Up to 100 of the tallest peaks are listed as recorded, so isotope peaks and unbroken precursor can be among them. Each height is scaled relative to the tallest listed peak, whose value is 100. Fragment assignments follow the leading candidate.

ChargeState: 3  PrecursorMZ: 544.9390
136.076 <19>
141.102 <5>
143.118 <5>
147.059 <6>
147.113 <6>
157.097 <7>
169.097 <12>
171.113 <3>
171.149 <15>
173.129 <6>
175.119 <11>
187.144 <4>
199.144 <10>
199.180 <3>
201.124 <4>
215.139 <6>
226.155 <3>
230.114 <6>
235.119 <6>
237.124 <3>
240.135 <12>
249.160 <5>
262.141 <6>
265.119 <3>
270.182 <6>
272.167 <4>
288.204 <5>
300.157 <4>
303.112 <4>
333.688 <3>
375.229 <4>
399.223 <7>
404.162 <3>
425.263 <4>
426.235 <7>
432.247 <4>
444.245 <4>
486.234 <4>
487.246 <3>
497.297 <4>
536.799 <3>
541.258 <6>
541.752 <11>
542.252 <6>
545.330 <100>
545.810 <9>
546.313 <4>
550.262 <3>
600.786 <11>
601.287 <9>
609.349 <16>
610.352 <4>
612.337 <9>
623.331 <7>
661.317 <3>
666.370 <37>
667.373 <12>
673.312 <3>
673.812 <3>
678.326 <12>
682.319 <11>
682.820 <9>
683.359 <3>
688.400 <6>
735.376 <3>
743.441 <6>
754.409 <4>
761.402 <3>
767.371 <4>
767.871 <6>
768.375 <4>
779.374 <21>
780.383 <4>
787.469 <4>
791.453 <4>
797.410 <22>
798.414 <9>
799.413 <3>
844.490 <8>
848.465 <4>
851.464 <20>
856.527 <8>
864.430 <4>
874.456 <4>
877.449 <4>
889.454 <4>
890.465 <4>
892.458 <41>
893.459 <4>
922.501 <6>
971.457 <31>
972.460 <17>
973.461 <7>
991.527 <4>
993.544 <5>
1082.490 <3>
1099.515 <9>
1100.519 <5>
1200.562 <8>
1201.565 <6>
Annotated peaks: 175.119 is y1 +R, 288.204 is y2 +L, 425.263 is y3 +H, 609.349 is y5 +PS, 666.370 is y6 +G, 333.688 is y6++, 797.410 is y7 +M, 971.457 is y8 +C(pam), 486.234 is y8++, 1099.515 is y9 +Q, 550.262 is y9++, 1200.562 is y10 +T, 600.786 is y10++, 682.319 is y11++ +Y, 767.371 is y13++ +GL, 157.097 is b2 +VG, 270.182 is b3 +L, 673.312 is b12++, 1082.490 is y9-NH3, 541.258 is y9-H2O++, 541.752 is y9-NH3++, 404.162 is int TQC(pam), 136.076 is imm(Y), 542.252 is y9-NH3++ isotope, 601.287 is y10++ isotope, 610.352 is y5 isotope, 667.373 is y6 isotope, 673.812 is b12++ isotope, 682.820 is y11++ isotope, 767.871 is y13++ isotope, 768.375 is y13++ 2nd isotope, 798.414 is y7 isotope, 799.413 is y7 2nd isotope, 972.460 is y8 isotope, 973.461 is y8 2nd isotope, 1100.519 is y9 isotope, 1201.565 is y10 isotope
Peptide: VGLYTQC(pam)MGPSHLR
Posterior probability: 90%
Molecular formula: C70H113N21O20S2
Explained intensity: 40%
Bond coverage: 12 of 13
Taxon: Homo sapiens
Neutral mass: 1631.795 Da
Order not fixed by the main ion series: P10-S11

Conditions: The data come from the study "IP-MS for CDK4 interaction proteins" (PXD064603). Biological source: Homo sapiens. Experimental condition: strain: HEK-293T; material: cells; genotype: Flag empty vector; treatment: anti-Flag immunoprecipitation; time: 48 h after transfection; extract: Flag M2-agarose pull-down, SDS-PAGE. Peptides were produced with trypsin as the protease. Fragment spectra were generated by HCD and measured on Orbitrap Fusion Lumos.